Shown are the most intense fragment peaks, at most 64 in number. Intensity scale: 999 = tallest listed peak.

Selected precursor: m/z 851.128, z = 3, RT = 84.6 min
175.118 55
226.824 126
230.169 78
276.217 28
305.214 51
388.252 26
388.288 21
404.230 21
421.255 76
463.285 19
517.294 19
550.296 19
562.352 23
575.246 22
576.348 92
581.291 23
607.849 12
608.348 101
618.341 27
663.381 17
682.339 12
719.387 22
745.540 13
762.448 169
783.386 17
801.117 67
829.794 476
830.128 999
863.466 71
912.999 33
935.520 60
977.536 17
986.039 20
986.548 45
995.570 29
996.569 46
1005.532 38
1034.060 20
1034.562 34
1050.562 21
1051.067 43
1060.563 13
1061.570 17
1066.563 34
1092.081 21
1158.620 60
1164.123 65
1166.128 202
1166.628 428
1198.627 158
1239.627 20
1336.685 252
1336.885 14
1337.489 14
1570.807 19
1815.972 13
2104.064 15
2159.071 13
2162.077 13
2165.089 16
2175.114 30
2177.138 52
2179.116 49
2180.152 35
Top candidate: (tmtpro)-M(ox)ETTK(tmtpro)PSFQDVLEFVR
Confidence: secure, 99%
Modified residues: a TMTpro tag on the N-terminus, oxidation on M1 and a TMTpro tag on K5; Chemical formula: C102[13C]14H185N23[15N]4O34S; Theoretical neutral mass: 2550.3649 Da; Matched intensity: 57%; Cleavages seen: 12 of 15; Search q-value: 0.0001
Annotation: 175.118 -> y1 | 421.255 -> y3 | 550.296 -> y4 | 663.381 -> y5 | 762.448 -> y6 | 1005.532 -> y8 | 1239.627 -> y10 | 1336.685 -> y11 | 935.520 -> y13 2+ | 986.039 -> y14 2+ | 1050.562 -> y15 2+ | 581.291 -> b2 | 682.339 -> b3 | 783.386 -> b4 | 608.348 -> b5 2+ | 404.230 -> y3-NH3 | 977.536 -> y14-NH3 2+ | 517.294 -> b2-CH4SO | 618.341 -> b3-CH4SO | 719.387 -> b4-CH4SO | 829.794 -> parent-CH4SO 3+ | 575.246 -> internal-PSFQD | 305.214 -> cleaved tag | 830.128 -> parent-CH4SO 3+ 13C | 986.548 -> y14 2+ 13C | 1051.067 -> y15 2+ 13C

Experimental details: The enzyme used for digestion was trypsin. Spectra were acquired on Orbitrap Fusion Lumos.